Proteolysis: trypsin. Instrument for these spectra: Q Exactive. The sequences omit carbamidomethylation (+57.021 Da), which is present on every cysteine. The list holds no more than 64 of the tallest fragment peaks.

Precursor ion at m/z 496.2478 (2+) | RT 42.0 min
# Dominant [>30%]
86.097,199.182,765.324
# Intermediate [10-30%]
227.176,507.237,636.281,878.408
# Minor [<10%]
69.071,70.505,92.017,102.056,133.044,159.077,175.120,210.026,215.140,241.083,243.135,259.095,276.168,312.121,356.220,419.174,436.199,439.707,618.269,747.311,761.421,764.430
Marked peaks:
m/z 86.097: immonium L/I
m/z 102.056: immonium E
m/z 133.044: immonium C(cam)
m/z 175.120: y1
m/z 199.182: a2
m/z 215.140: LE-CO internal
m/z 227.176: b2
m/z 241.083: EE-H2O internal
m/z 243.135: LE internal
m/z 259.095: EE internal
m/z 276.168: y2
m/z 356.220: b3
m/z 419.174: y3-NH3
m/z 436.199: y3
m/z 439.707: y7^2
m/z 507.237: y4
m/z 618.269: y5-H2O
m/z 636.281: y5
m/z 747.311: y6-H2O
m/z 765.324: y6
m/z 878.408: y7
Suggested sequence: ILEEACTR
Assignment confidence: 50%
Also possible: LLEEACTR (50%)